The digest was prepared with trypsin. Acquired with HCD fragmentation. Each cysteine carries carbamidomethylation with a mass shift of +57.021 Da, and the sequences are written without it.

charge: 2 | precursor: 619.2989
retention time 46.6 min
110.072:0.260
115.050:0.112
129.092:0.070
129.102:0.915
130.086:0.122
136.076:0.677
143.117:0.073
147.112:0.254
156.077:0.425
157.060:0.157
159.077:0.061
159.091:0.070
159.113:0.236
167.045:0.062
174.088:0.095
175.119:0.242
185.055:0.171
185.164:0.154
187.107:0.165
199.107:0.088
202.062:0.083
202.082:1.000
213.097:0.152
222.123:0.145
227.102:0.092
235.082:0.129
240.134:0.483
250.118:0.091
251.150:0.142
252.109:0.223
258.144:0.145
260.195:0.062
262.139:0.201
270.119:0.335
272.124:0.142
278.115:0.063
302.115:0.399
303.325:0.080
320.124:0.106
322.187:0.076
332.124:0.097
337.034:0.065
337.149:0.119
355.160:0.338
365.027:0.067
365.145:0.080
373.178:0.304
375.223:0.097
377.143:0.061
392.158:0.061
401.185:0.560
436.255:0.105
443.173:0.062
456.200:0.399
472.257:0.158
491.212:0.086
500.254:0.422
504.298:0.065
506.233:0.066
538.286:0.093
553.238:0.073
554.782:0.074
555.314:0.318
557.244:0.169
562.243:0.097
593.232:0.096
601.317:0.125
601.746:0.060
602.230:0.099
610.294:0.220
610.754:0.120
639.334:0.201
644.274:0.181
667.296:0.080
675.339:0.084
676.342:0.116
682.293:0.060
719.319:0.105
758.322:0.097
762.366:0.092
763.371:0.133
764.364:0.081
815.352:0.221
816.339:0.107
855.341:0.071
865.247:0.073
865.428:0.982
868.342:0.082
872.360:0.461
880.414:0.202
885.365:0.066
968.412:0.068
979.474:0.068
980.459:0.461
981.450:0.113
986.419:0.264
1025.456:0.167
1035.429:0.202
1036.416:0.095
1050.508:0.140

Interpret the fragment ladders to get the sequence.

Precursor: m/z 619.2989; charge: 2+; neutral mass: 1236.583 Da.

y series | from C-terminus | start H2O + H+ (19.018):
y1 147.112: +128.094 = K
y2 262.139: +115.027 = D
y3 375.223: +113.084 = L/I
y4 538.286: +163.063 = Y
y5 639.334: +101.048 = T
y7 865.428: +226.094 = perhaps E + P (order unknown)
y8 980.459: +115.031 = D
MH+ minus the last y ion: 257.13 = perhaps A + W, or E + K, or R + T (order unknown)

That gives <gap 257.13>D<gap 226.094>TYLDK; these steps do not settle the rest. Leu and Ile weigh the same, so both are written L.

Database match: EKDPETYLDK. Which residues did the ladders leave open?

257.13 = EK (calculated 257.138)
226.094 = PE (calculated 226.095)
The whole peptide comes to 1236.587 Da, against 1236.583 measured.

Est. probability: 0.99
Matched peaks:
y1-H2O 129.102
y1-NH3 130.086
imm(Y) 136.076
y1 147.112
b2-H2O 240.134
b2 258.144
y2 262.139
b3-H2O 355.160
y3 375.223
int DPET 443.173
int PETY 491.212
y4 538.286
y9 2+ 554.782
prec-H2O 2+ 610.294
y5 639.334
int PETYLD 719.319
y7 865.428
y8 980.459
Likely co-fragmented peptide: SNYGGNSTWGGH, 2+, precursor 618.76. Ions: y1 156.077, b2 202.082, y2 213.097, y3 270.119, b3 365.145, y4 456.200, y5 557.244, b6 593.232, y6 644.274, y7 758.322, y9 872.360, y10 1035.429